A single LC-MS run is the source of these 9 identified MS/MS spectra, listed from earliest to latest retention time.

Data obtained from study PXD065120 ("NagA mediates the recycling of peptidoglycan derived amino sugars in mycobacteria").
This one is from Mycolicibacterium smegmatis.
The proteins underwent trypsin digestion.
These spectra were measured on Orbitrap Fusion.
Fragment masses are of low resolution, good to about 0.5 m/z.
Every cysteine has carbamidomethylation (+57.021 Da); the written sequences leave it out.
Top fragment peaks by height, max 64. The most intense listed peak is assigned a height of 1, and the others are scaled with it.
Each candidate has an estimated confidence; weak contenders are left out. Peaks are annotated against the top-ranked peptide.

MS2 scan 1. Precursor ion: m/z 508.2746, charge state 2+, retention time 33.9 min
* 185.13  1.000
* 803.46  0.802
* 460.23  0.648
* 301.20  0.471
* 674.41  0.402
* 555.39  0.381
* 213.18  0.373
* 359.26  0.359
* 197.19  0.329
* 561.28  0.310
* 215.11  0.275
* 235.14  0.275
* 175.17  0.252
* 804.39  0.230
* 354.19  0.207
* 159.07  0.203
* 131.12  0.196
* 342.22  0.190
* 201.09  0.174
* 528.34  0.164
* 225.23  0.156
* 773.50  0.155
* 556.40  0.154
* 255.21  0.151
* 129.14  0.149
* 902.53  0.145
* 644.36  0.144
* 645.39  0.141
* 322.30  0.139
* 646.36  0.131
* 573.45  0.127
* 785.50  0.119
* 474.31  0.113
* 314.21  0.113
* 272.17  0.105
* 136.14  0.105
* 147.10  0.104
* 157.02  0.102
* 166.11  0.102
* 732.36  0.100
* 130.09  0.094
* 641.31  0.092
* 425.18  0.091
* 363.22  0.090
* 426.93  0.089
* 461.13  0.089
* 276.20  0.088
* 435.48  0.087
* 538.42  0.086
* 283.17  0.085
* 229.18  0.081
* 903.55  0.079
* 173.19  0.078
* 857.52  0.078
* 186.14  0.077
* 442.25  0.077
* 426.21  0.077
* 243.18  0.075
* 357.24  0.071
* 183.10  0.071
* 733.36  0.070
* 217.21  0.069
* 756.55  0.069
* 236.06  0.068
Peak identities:
m/z 175.17: y1+ +R
m/z 272.17: y2+ +P
m/z 359.26: y3+ +S
m/z 474.31: y4+ +D
m/z 561.28: y5+ +S
m/z 674.41: y6+ +L
m/z 803.46: y7+ +E
m/z 902.53: y8+ +V
m/z 213.18: b2+ +LV
m/z 342.22: b3+ +E
m/z 255.21: y2-NH3+
m/z 185.13: a2+
m/z 314.21: a3+
m/z 804.39: y7+ iso1
m/z 903.55: y8+ iso1
Leading candidate: LVELSDSPR, 0.99

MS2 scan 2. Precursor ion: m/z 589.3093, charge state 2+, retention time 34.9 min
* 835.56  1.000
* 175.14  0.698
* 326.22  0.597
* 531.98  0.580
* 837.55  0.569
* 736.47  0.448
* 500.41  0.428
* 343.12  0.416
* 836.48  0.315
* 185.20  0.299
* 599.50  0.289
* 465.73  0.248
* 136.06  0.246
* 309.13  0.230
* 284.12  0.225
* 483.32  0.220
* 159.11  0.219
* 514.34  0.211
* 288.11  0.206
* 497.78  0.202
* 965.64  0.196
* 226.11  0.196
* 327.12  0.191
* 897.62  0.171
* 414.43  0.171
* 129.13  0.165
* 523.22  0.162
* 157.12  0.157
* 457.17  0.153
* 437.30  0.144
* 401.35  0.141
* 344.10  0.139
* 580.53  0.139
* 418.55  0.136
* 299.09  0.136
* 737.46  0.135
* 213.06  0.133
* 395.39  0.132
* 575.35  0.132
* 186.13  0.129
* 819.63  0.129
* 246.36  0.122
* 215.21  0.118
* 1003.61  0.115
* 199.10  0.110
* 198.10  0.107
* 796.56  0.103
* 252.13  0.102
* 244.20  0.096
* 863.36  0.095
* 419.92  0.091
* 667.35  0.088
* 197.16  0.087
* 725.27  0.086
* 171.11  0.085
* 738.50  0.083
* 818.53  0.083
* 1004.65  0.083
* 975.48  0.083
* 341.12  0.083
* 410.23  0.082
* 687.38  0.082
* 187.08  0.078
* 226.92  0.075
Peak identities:
m/z 175.14: y1+ +R
m/z 575.35: y5+
m/z 835.56: y7+ +PY
m/z 343.12: b2+ +WR
m/z 1003.61: b8+
m/z 157.12: y1-H2O+
m/z 326.22: b2-NH3+
m/z 580.53: precursor-H2O++
m/z 136.06: immonium Y
m/z 836.48: y7+ iso1
m/z 1004.65: b8+ iso1
Leading candidate: WRPYLTGER, 0.98

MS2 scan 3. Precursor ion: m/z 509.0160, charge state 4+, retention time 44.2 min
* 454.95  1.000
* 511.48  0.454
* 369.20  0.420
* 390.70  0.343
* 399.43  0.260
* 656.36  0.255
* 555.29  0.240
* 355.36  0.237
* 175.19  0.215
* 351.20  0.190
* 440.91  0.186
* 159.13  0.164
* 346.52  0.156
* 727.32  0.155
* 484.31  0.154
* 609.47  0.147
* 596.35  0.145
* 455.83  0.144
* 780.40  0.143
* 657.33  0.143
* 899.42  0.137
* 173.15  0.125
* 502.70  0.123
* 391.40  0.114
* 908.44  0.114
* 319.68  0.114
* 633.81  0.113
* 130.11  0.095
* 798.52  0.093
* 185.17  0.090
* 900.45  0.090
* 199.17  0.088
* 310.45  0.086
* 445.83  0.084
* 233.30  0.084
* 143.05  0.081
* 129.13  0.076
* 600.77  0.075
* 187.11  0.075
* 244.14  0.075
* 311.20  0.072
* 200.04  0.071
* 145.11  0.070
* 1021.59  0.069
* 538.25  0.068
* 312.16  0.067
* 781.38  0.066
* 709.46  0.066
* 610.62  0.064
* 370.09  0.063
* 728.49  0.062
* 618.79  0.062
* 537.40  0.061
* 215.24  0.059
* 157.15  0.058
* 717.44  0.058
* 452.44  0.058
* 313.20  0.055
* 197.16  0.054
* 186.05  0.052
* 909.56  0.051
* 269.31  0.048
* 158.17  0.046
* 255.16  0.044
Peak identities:
m/z 175.19: y1+ +R
m/z 369.20: y3+ +GH
m/z 185.17: y3++
m/z 484.31: y4+ +D
m/z 555.29: y5+ +A
m/z 656.36: y6+ +T
m/z 727.32: y7+ +A
m/z 798.52: y8+ +A
m/z 899.42: y9+ +T
m/z 351.20: b3+ +RGH
m/z 319.68: b5++ +WT
m/z 709.46: b6+ +A
m/z 355.36: b6++
m/z 780.40: b7+ +A
m/z 390.70: b7++
m/z 908.44: b8+ +Q
m/z 454.95: b8++
m/z 1021.59: b9+ +L
m/z 511.48: b9++
m/z 538.25: y5-NH3+
m/z 197.16: b2-NH3+
m/z 609.47: b11-H2O++
m/z 129.13: a1+
m/z 159.13: immonium W
m/z 370.09: y3+ iso1
m/z 657.33: y6+ iso1
m/z 728.49: y7+ iso1
m/z 900.45: y9+ iso1
m/z 909.56: b8+ iso1
Leading candidate: RGHWTAAQLLTAATADGHR, 0.99

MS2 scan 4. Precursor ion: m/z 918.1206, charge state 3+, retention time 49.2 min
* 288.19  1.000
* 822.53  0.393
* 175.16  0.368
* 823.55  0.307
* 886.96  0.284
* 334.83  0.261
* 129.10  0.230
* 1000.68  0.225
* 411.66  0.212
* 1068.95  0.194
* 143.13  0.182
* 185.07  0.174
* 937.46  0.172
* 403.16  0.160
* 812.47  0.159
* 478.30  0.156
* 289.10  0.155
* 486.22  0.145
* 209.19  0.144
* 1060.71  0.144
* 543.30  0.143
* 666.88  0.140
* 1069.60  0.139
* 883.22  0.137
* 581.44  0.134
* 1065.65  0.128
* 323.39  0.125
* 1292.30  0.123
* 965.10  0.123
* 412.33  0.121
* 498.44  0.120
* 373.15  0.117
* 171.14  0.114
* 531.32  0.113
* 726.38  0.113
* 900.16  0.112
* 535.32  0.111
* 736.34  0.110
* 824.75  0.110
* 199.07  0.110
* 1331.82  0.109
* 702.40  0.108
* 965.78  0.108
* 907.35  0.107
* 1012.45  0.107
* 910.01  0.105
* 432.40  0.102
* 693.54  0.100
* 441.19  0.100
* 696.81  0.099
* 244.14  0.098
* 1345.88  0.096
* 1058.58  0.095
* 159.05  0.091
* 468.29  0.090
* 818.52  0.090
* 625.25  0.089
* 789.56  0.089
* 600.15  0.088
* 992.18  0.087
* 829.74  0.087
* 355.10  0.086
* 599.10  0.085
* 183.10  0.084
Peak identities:
m/z 175.16: y1+ +R
m/z 288.19: y2+ +L
m/z 531.32: y4+ +KD
m/z 334.83: y5++ +H
m/z 822.53: y7+ +GP
m/z 937.46: y8+ +D
m/z 1065.65: y9+ +Q
m/z 883.22: y15++
m/z 171.14: b2+ +GL
m/z 666.88: b12++
m/z 486.22: b5-H2O+
m/z 736.34: b7-H2O+
m/z 143.13: a2+
m/z 726.38: a7+
m/z 403.16: b4+ or y3+
Leading candidate: GLMTTIHAYTQDQNLQDGPHKDLR, 0.99

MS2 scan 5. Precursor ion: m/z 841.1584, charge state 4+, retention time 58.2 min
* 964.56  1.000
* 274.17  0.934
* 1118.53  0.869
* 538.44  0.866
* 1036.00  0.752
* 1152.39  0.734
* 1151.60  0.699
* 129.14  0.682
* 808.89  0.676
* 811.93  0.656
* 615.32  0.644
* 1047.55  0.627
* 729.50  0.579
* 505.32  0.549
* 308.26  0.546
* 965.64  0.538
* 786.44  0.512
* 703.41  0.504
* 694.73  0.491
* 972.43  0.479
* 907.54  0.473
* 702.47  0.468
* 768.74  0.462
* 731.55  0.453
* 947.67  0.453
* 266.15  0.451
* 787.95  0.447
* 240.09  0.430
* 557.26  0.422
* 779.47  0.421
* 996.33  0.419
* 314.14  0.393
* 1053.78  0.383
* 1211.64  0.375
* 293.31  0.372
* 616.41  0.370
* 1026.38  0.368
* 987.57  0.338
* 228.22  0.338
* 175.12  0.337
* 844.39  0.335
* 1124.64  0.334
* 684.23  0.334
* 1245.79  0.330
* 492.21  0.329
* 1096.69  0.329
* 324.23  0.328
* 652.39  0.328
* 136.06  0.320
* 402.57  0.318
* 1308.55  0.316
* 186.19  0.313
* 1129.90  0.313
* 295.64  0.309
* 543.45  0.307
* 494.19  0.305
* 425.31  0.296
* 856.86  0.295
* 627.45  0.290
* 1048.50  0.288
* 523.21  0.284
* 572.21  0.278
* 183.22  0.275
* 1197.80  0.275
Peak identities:
m/z 175.12: y1+ +R
m/z 274.17: y2+ +V
m/z 615.32: y5+ +PED
m/z 729.50: y6+ +N
m/z 844.39: y7+ +D
m/z 972.43: y9+ +GA
m/z 1151.60: y21++
m/z 523.21: b5+
Leading candidate: EKPPAPEPLTPLVDAHTHLDACGADNPEDVR, 0.90

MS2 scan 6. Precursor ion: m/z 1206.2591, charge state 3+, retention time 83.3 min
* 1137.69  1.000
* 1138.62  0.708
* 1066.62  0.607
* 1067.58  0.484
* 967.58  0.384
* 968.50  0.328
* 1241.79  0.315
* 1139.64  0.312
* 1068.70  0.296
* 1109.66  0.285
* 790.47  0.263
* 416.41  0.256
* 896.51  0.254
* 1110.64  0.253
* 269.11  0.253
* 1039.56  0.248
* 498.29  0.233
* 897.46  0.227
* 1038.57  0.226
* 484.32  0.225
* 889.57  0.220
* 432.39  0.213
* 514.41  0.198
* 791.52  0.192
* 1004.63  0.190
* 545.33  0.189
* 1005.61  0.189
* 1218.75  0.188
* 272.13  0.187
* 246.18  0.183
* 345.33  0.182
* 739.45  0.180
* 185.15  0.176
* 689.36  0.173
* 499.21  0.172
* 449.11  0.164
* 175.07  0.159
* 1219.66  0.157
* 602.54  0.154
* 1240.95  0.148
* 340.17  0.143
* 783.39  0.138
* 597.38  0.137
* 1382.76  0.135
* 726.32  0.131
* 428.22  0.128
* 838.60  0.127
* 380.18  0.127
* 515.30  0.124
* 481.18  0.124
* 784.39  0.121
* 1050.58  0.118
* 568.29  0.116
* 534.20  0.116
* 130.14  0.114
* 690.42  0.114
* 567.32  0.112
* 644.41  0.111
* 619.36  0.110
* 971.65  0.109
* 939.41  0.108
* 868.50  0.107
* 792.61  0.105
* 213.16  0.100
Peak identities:
m/z 246.18: y2+ +VK
m/z 345.33: y3+ +V
m/z 416.41: y4+ +A
m/z 545.33: y5+ +E
m/z 602.54: y6+ +G
m/z 689.36: y7+ +S
m/z 790.47: y8+ +T
m/z 889.57: y9+ +V
m/z 1004.63: y10+ +D
m/z 1218.75: y12+ +DV
m/z 1240.95: y25++
m/z 272.13: b2+ +RD
m/z 185.15: b3++ +P
m/z 498.29: b4+ +E
m/z 597.38: b5+ +V
m/z 726.32: b6+ +E
m/z 783.39: b7+ +G
m/z 896.51: b8+ +L
m/z 967.58: b9+ +A
m/z 484.32: b9++
m/z 1066.62: b10+ +V
m/z 1137.69: b11+ +A
m/z 130.14: y1-NH3+
m/z 868.50: a8+
m/z 1109.66: a11+ or b23-H2O++
m/z 1067.58: b10+ iso1
m/z 1138.62: b11+ iso1
m/z 1219.66: y12+ iso1
Leading candidate: RDPEVEGLAVAPGNAGTSSIADQYDVDVTSGEAVVK, 0.99

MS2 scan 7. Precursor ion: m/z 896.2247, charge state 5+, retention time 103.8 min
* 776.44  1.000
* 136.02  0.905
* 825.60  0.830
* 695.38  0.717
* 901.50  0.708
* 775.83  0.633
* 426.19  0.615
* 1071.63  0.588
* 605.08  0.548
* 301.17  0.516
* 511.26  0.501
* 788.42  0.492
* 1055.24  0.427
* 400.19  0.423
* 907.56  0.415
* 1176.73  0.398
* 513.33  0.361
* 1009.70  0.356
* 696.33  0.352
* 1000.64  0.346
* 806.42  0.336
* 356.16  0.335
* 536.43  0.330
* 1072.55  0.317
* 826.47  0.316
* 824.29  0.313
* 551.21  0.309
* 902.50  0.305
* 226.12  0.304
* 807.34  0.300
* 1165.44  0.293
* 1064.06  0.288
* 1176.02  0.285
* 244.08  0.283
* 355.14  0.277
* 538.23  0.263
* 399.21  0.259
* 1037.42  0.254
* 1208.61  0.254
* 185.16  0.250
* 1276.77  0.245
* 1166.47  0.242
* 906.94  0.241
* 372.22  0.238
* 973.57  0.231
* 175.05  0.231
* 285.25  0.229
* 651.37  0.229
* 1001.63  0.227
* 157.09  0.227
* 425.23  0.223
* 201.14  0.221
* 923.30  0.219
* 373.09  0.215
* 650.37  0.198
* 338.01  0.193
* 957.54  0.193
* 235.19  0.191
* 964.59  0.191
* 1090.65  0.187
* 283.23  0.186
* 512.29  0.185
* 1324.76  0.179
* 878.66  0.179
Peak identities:
m/z 175.05: y1+ +R
m/z 425.23: y3+ +YS
m/z 538.23: y4+ +L
m/z 651.37: y5+ +L
m/z 788.42: y6+ +H
m/z 901.50: y7+ +L
m/z 1000.64: y8+ +V
m/z 1071.63: y9+ +A
m/z 536.43: y9++
m/z 1208.61: y10+ +H
m/z 605.08: y10++
m/z 825.60: y15++
m/z 906.94: y16++ +Y
m/z 1176.02: y22++
m/z 244.08: b2+ +EN
m/z 1064.06: b18++
m/z 1276.77: b23++
m/z 157.09: y1-H2O+
m/z 226.12: b2-H2O+
m/z 355.14: b3-H2O+
m/z 426.19: b4-H2O+
m/z 923.30: b7-NH3+
m/z 136.02: immonium Y
m/z 902.50: y7+ iso1
m/z 1001.63: y8+ iso1
m/z 1072.55: y9+ iso1
Leading candidate: ENEAYWM(+15.99)GPRPDEHGPEDPGGVDLYVGGVEHAVLHLLYSR, 0.90

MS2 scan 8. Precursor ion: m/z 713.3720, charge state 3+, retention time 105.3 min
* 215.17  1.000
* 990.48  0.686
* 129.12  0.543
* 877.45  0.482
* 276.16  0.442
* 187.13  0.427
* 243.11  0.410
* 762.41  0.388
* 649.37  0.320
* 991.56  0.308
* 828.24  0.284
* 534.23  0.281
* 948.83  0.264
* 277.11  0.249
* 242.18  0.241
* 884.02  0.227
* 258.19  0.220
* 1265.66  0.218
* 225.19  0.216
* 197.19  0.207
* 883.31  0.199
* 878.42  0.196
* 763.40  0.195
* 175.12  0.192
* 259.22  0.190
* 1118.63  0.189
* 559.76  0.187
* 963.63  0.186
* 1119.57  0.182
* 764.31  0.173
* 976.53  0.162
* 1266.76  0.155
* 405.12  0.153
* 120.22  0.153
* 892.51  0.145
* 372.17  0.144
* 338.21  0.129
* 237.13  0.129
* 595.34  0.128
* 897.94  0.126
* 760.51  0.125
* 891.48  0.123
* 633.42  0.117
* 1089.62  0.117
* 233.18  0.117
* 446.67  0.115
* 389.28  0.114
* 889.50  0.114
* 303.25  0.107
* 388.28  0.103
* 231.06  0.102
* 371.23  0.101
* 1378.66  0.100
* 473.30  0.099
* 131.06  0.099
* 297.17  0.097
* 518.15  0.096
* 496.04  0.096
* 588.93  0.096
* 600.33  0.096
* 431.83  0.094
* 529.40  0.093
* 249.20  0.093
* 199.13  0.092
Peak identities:
m/z 175.12: y1+ +R
m/z 276.16: y2+ +T
m/z 405.12: y3+ +E
m/z 534.23: y4+ +E
m/z 649.37: y5+ +D
m/z 762.41: y6+ +L
m/z 877.45: y7+ +D
m/z 990.48: y8+ +L
m/z 496.04: y8++
m/z 1118.63: y9+ +K
m/z 559.76: y9++
m/z 1265.66: y10+ +F
m/z 633.42: y10++
m/z 1378.66: y11+ +L
m/z 828.24: y13++ +EF
m/z 948.83: y15++ +LQ
m/z 243.11: b2+ +EL
m/z 760.51: b6+
m/z 258.19: y2-H2O+
m/z 225.19: b2-H2O+
m/z 338.21: b3-H2O+
m/z 595.34: b5-H2O+
m/z 215.17: a2+
m/z 120.22: immonium F
m/z 878.42: y7+ iso1
m/z 991.56: y8+ iso1
m/z 1266.76: y10+ iso1
Leading candidate: ELLQEFLFKLDLDEETR, 0.99

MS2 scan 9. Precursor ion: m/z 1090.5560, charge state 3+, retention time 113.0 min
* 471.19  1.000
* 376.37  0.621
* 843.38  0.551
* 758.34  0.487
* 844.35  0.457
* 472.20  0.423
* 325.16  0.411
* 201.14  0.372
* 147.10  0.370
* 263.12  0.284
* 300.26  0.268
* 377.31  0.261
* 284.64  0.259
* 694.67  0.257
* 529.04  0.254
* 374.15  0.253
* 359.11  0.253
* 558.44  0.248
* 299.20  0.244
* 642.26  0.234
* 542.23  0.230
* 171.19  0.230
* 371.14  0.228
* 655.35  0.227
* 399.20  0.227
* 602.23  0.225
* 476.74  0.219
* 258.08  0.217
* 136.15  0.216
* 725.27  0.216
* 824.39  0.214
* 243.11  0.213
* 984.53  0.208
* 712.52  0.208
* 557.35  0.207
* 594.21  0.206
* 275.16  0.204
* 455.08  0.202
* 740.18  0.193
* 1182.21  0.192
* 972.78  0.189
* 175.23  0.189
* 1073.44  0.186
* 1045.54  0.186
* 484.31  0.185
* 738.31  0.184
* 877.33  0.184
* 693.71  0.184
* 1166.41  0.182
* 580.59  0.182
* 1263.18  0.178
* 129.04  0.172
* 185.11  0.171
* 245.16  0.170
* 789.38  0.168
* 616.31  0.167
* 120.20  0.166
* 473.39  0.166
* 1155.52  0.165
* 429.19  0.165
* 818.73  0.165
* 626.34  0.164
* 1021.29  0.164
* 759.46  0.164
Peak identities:
m/z 147.10: y1+ +Q
m/z 275.16: y3+ +GA
m/z 374.15: y4+ +V
m/z 471.19: y5+ +P
m/z 843.38: y9+
m/z 201.14: b2+ +VT
m/z 371.14: b4+ +IG
m/z 484.31: b5+ +L
m/z 626.34: b7+ +AA
m/z 984.53: b10+ +END
m/z 129.04: y1-H2O+
m/z 258.08: y3-NH3+
m/z 642.26: y7-NH3+
m/z 472.20: y5+ iso1
Leading candidate: VTIGLAAENDAFLAAGAELAGTELQPSTSPVGAQ, 0.90